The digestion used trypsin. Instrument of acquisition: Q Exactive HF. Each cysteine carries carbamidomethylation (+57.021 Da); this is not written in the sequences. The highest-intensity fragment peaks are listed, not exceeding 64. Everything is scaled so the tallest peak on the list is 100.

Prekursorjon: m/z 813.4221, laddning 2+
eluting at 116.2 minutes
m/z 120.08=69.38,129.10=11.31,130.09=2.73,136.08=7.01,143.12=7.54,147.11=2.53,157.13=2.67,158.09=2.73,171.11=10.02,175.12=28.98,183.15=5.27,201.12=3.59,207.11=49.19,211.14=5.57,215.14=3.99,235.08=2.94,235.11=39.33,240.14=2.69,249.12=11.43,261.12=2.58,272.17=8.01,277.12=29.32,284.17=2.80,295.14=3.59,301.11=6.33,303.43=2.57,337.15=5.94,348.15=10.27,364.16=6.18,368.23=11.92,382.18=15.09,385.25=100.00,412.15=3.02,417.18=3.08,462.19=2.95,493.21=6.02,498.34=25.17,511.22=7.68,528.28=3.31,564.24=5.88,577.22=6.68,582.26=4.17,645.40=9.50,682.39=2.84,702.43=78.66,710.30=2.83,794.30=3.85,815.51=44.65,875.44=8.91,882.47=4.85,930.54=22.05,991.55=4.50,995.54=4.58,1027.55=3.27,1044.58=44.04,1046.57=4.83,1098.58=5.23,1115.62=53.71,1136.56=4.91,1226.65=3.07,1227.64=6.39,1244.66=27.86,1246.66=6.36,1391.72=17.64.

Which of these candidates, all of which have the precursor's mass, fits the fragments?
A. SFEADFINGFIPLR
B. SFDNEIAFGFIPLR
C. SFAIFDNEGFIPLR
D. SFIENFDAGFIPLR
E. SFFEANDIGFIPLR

The answer is E.

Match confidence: 99%
Explained peaks: Imm-F 120.08 | internal IG-CO 143.12 | y1-NH3 158.09 | internal IG 171.11 | y1 175.12 | internal IP-CO 183.15 | a2 207.11 | internal IP 211.14 | b2 235.11 | internal FE-CO 249.12 | internal FE 277.12 | internal FF 295.14 | internal AND 301.11 | internal FEA 348.15 | b3-H2O 364.16 | y3-NH3 368.23 | b3 382.18 | y3 385.25 | b4-H2O 493.21 | y4 498.34 | b4 511.22 | b5-H2O 564.24 | b5 582.26 | y5 645.40 | y6 702.43 | b7-NH3 794.30 | y7 815.51 | y8 930.54 | y9-NH3 1027.55 | y9 1044.58 | y10-NH3 1098.58 | y10 1115.62 | y11-H2O 1226.65 | y11-NH3 1227.64 | y11 1244.66 | y12 1391.72